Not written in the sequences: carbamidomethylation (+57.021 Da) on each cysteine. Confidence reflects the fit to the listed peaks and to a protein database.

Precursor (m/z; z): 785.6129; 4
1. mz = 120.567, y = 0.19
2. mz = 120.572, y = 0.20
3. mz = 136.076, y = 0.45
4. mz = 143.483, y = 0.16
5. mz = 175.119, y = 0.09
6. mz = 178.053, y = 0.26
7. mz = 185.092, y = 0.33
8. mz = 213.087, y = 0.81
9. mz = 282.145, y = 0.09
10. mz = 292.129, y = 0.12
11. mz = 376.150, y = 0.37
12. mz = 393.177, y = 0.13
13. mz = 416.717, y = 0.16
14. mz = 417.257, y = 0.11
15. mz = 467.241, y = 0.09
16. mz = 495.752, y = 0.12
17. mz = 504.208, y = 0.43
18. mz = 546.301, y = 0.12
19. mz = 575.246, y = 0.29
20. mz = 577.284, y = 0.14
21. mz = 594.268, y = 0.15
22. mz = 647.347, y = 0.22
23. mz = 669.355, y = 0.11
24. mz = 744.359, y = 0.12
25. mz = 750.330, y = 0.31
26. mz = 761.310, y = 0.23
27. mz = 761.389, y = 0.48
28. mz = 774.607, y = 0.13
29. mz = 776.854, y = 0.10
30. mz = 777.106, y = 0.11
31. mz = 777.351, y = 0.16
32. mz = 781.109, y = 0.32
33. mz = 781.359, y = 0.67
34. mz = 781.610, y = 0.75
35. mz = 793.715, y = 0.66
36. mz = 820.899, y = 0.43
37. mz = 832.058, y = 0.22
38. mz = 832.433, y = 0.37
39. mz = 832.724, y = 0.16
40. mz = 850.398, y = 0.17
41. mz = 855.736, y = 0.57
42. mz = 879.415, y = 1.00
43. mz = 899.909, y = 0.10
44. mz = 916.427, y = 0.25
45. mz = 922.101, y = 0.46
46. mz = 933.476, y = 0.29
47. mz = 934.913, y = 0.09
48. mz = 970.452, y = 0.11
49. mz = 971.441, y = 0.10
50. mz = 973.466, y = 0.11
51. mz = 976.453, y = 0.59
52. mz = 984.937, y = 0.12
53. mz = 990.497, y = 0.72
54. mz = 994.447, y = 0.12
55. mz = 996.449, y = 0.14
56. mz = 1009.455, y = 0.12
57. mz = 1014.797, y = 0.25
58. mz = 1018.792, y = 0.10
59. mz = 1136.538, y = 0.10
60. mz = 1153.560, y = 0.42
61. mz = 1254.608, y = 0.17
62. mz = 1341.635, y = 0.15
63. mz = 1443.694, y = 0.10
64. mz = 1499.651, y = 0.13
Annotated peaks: imm Y = 136.08; a2 = 185.09; b2 = 213.09; int(YQ) = 292.13; b3 = 376.15; int(YGTA) = 393.18; y7++ = 416.72; y3 = 417.26; y8++ = 467.24; y9++ = 495.75; b4 = 504.21; y4 = 546.30; b5 = 575.25; y10++ = 577.28; y5 = 647.35; y6-NH3 = 744.36; b13++ = 750.33; b7 = 761.31; y6 = 761.39; precursor-H2O++++ = 781.11; precursor-NH3++++ = 781.36; precursor-NH3++++ iso1 = 781.61; y21+++ = 793.72; y15++ = 820.90; y22+++ = 832.06; y7 = 832.43; y23+++ = 855.74; y24+++ = 879.42; b16++ = 899.91; y25+++ = 922.10; y8 = 933.48; b17-NH3++ = 934.91; y9-NH3 = 973.47; y26+++ = 976.45; b18-H2O++ = 984.94; y9 = 990.50; y27+++ = 1014.80; y10-NH3 = 1136.54; y10 = 1153.56; y11 = 1254.61; y12 = 1341.64; b13 = 1499.65
Candidate peptides:
1. PDYQAADERPNNQPTTSTYGTANTENRK: 99%
Molecular formula: C129H199N41O51
Matched intensity: 82%
Backbone bonds with an ion: 18 of 27
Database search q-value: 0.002
Source protein: Condensin complex subunit dpy-26 (dpy-26, G5EGE9)
Protein positions: 1096-1123
Species: Caenorhabditis elegans
Neutral mass: 3138.422 Da
Specificity: one end was not made by the enzyme
Order taken from the database: E8-Q13, P14-T16, N26-K28

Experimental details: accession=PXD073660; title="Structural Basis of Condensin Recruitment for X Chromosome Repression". Species of origin: Caenorhabditis elegans. The sample: treatment: BS3 cross-linking; dose: 0.5 mM BS3; extract: in-gel trypsin digest of cross-linked bands. Digestion: trypsin. Which instrument? Orbitrap Ascend.